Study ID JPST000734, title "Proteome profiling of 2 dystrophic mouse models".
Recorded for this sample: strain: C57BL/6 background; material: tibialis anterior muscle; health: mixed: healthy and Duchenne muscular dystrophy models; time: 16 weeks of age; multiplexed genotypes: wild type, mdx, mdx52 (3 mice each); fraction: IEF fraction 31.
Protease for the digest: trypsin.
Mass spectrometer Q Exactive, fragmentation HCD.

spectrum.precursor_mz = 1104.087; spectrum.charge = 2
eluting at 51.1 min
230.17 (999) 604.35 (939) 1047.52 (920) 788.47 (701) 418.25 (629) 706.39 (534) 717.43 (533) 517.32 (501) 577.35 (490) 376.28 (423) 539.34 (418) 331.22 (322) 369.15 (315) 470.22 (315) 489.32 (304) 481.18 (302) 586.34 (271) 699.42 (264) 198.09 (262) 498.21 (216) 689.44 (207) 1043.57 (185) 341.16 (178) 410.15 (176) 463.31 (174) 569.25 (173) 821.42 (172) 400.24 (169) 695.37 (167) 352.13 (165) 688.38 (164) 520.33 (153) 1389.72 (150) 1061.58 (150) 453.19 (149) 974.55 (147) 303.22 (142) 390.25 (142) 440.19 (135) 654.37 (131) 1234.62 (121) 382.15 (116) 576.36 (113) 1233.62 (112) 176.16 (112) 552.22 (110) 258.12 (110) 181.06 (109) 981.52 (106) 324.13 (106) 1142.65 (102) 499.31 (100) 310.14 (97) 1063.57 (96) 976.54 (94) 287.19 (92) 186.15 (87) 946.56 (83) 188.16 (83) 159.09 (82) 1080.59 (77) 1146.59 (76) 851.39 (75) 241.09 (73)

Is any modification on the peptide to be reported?
Yes. Present: a TMT 6/10/11-plex tag on the N-terminus and a TMT 6/10/11-plex tag on K17.

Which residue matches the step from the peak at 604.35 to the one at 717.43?
Subtraction gives 113.08, which matches the residue mass of leucine or isoleucine (L/I) (113.08).

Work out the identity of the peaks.
376.28 -> y1 +K[+229.1629], 463.31 -> y2 +S, 520.33 -> y3 +G, 577.35 -> y4 +G, 706.39 -> y5 +E, 821.42 -> y6 +D, 1047.52 -> y8 +PE, 1146.59 -> y9 +V, 1233.62 -> y10 +S, 331.22 -> b1 +[+229.1629]-T, 418.25 -> b2 +S, 517.32 -> b3 +V, 604.35 -> b4 +S, 717.43 -> b5 +L, 788.47 -> b6 +A, 974.55 -> b7 +W, 1061.58 -> b8 +S, 688.38 -> y5-H2O, 400.24 -> b2-H2O, 499.31 -> b3-H2O, 586.34 -> b4-H2O, 699.42 -> b5-H2O, 1043.57 -> b8-H2O, 1142.65 -> b9-H2O, 303.22 -> a1, 390.25 -> a2, 489.32 -> a3, 576.36 -> a4, 689.44 -> a5, 946.56 -> a7, 159.09 -> imm. W, 230.17 -> intact tag, 1234.62 -> y10 M+1

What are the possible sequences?
1. [+229.1629]-TSVSLAWSVPEDEGGSK[+229.1629] 99%

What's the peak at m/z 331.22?
Ion: b1. m/z: 331.22. Corresponds to the first residue (T), charge 1+.

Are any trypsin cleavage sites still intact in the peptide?
It has none.

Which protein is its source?
Titin (Ttn, A2ASS6), residues 31836 to 31852.

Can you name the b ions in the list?
b1, b2, b3, b4, b5, b6, b7 and b8.